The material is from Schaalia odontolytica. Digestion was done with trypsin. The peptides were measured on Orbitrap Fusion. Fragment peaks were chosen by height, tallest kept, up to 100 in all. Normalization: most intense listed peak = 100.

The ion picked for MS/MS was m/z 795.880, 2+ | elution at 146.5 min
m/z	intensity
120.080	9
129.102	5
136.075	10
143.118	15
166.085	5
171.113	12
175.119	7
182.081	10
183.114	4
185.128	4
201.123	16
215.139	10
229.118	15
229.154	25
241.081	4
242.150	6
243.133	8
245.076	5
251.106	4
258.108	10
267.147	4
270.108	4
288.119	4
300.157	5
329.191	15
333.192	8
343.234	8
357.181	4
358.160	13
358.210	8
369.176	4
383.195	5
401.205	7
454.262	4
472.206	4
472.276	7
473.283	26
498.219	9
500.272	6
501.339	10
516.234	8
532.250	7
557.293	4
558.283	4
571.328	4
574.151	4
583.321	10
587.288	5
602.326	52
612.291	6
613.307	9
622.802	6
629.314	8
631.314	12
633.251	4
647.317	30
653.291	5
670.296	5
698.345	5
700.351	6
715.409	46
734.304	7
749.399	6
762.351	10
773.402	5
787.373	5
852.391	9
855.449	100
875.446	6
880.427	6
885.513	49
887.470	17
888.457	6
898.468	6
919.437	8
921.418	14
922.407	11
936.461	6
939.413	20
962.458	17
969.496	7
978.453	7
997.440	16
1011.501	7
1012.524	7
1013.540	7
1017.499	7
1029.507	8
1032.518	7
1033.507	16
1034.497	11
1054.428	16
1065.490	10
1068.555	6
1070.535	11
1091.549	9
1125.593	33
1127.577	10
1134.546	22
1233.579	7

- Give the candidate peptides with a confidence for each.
  LDEVTASLDPEM[Oxidation]VR
Conf.: high

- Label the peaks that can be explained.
  175.119 is y1+, 647.317 is y5+, 762.351 is y6+, 962.458 is y8+, 1033.507 is y9+, 1134.546 is y10+, 229.118 is b2+, 358.160 is b3+, 558.283 is b5+, 629.314 is b6+, 532.250 is y4-H2O+, 583.321 is y5-CH4SO+, 898.468 is y8-CH4SO+, 969.496 is y9-CH4SO+, 698.345 is b7-H2O+, 201.123 is a2+, 787.373 is parent-NH3++

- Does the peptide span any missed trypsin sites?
  Missed sites: 0.

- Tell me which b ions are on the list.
  b2, b3, b5 and b6.

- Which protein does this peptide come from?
  Arginine transport ATP-binding protein ArtM (artM_1, A0A2X0VMV8), residues 192 to 205 (not unique: other genes encoding it, 3).

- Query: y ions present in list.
  y1, y5, y6, y8, y9 and y10.